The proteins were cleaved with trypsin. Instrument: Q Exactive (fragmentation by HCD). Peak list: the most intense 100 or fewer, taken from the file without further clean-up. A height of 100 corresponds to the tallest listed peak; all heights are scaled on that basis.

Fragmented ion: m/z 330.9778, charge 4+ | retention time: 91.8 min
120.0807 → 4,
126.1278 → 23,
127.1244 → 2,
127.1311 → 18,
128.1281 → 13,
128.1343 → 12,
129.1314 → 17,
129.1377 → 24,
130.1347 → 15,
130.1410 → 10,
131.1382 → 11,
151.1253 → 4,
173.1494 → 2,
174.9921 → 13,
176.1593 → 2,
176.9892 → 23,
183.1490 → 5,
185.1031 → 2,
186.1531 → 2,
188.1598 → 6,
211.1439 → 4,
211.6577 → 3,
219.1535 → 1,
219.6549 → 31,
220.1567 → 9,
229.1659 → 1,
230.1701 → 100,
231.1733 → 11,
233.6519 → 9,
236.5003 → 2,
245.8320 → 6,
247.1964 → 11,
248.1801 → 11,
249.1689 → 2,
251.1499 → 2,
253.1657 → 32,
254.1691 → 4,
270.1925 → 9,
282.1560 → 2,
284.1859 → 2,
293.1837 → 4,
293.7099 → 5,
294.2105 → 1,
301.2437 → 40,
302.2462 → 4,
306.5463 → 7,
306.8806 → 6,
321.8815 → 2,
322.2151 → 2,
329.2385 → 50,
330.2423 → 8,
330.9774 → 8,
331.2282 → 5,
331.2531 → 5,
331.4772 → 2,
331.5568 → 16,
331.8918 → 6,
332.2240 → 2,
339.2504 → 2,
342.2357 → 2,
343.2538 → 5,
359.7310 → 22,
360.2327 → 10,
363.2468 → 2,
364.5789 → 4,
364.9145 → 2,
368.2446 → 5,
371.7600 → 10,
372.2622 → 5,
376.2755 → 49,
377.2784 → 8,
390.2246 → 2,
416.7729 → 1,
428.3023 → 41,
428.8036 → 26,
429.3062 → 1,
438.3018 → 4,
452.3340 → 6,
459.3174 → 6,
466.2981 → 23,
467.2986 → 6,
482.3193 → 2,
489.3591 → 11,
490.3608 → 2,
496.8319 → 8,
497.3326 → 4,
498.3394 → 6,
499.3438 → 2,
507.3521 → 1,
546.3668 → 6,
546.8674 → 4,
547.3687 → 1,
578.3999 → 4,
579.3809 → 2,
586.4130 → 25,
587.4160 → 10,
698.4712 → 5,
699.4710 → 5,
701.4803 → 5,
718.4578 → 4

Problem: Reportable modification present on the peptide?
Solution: Yes, the peptide is modified: a TMT 6/10/11-plex tag on the N-terminus and a TMT 6/10/11-plex tag on K7.

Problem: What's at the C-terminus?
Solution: K = lysine.

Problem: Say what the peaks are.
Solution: 376.28 = y1 +K[TMT6plex], 489.36 = y2 +L, 586.41 = y3 +P, 293.71 = y3++, 371.76 = y4++ +R, 428.30 = y5++ +L, 496.83 = y6++ +H, 329.24 = b1 +[TMT6plex]-V, 466.30 = b2 +H, 233.65 = b2++, 579.38 = b3 +L, 368.24 = b4++ +R, 245.83 = b4+++, 416.77 = b5++ +P, 363.25 = y4-NH3++, 718.46 = b4-NH3, 359.73 = b4-NH3++, 301.24 = a1, 438.30 = a2, 330.98 = p++++, 183.15 = int. PL-CO, 211.14 = int. PL, 251.15 = int. HL, 270.19 = int. LR, 230.17 = whole tag, 126.13 = reporter ion, 127.12 = reporter ion, 127.13 = reporter ion, 128.13 = reporter ion, 128.13 = reporter ion, 129.13 = reporter ion, 129.14 = reporter ion, 130.13 = reporter ion, 130.14 = reporter ion, 131.14 = reporter ion, 231.17 = whole tag iso1, 294.21 = y3++ iso1, 302.25 = a1 iso1, 330.24 = b1 iso1, 331.23 = p++++ iso1, 331.48 = p++++ iso2, 360.23 = b4-NH3++ iso1, 372.26 = y4++ iso1, 377.28 = y1 iso1, 428.80 = y5++ iso1, 429.31 = y5++ iso2, 467.30 = b2 iso1, 490.36 = y2 iso1, 497.33 = y6++ iso1, 587.42 = y3 iso1

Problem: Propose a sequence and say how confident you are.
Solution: [TMT6plex]-VHLRPLK[TMT6plex], very high

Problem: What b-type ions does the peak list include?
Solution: b1, b2, b3, b4 and b5.

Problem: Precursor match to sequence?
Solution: We calculate m/z 330.9775, so the error is +1.0 ppm.

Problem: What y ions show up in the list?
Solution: y1, y2, y3, y4, y5 and y6.

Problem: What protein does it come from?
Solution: Mitochondrial inner membrane m-AAA protease component AFG3L2 (AFG3L2, Q9Y4W6), residues 489 to 495.